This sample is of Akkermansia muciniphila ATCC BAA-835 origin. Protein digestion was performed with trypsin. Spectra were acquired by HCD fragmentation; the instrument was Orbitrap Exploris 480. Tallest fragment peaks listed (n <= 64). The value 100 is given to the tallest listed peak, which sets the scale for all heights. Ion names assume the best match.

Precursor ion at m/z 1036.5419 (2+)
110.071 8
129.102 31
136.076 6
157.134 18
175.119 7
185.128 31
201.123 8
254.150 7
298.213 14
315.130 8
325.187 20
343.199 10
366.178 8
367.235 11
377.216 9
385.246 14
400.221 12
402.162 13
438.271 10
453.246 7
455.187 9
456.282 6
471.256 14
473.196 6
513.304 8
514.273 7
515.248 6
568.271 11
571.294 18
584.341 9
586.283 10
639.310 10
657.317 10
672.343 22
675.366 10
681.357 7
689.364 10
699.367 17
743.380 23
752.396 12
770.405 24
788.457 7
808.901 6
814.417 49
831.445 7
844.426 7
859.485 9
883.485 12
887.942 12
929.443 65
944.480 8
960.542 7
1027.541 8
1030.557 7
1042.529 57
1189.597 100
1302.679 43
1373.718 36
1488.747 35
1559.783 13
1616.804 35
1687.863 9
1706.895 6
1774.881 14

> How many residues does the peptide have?
Length: 21 residues.

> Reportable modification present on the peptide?
No, nothing to report.

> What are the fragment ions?
110.071: imm H, 157.134: a2, 175.119: y1, 185.128: b2, 201.123: IS internal, 298.213: b3, 315.130: AGAD internal, 367.235: b4-H2O, 377.216: y3, 385.246: b4, 438.271: b5-H2O, 456.282: b5, 513.304: b6, 514.273: y4, 571.294: y5, 584.341: b7, 672.343: y6, 681.357: b8-H2O, 699.367: b8, 743.380: y7, 752.396: b9-H2O, 770.405: b9, 808.901: y16++, 814.417: y8, 844.426: y17++, 883.485: b10, 887.942: y18++, 929.443: y9, 944.480: y19++, 1027.541: precursor-H2O++, 1030.557: b11, 1042.529: y10, 1189.597: y11, 1302.679: y12, 1373.718: y13, 1488.747: y14, 1559.783: y15, 1616.804: y16, 1774.881: y18

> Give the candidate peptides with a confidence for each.
ALISAGADALFIDAATGHTTR
P(correct): 99%

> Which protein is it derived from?
Inosine-5'-monophosphate dehydrogenase (guaB, B2UQ38), residues 236 to 256.